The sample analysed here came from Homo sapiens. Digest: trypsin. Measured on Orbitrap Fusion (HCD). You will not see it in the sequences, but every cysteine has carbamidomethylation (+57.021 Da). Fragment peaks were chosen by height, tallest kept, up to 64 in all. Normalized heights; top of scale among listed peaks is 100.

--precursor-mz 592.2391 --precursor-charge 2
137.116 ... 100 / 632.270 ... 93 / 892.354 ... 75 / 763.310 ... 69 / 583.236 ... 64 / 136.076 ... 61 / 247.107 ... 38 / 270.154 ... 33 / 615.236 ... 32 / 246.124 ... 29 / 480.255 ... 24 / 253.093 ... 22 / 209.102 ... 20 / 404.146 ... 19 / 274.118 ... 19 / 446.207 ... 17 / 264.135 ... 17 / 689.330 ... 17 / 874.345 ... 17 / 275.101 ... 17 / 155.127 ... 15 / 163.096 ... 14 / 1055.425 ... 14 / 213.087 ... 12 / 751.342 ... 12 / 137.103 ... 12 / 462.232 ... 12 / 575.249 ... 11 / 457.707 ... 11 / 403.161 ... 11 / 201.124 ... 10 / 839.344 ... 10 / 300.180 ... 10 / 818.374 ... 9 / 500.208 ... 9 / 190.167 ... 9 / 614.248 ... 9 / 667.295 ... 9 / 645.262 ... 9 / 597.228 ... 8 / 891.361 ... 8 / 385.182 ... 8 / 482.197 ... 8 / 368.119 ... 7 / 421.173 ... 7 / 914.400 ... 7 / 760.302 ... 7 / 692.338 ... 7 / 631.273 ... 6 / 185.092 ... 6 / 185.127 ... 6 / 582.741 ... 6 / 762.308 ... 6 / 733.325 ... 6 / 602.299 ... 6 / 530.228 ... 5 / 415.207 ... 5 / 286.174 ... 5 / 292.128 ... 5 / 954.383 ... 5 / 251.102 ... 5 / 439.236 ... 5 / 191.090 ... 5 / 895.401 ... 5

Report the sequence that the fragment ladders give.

The precursor has m/z 592.2391 and charge 2+, which gives a neutral mass of 1182.464 Da.

y series, C-terminal residue first, counted from water plus a proton (19.018):
y1 185.127: +166.109 = R(+10.01)
y2 286.174: +101.047 = T
y3 446.207: +160.033 = C(+57.02)
y4 575.249: +129.042 = E
y5 632.270: +57.021 = G
y6 763.310: +131.040 = M
y7 892.354: +129.044 = E
y8 1055.425: +163.071 = Y
From: last y ion; to: whole peptide (MH+); difference: 128.05 = Q

b ladder, read from the N-terminal end, beginning with a proton (1.007):
b2 292.128: +291.121 = a gap, perhaps Q + Y
b3 421.173: +129.045 = E

Peptide matched to the spectrum: QYEMGECTR[+10.0083], computed mass 1182.467 Da.

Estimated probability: 0.99
Annotated peaks: 185.127 is y1, 286.174 is y2, 446.207 is y3, 575.249 is y4, 632.270 is y5, 763.310 is y6, 892.354 is y7, 1055.425 is y8, 292.128 is b2, 421.173 is b3, 874.345 is y7-H2O, 274.118 is b2-H2O, 275.101 is b2-NH3, 403.161 is b3-H2O, 404.146 is b3-NH3, 264.135 is a2, 583.236 is prec-H2O++, 136.076 is immonium Y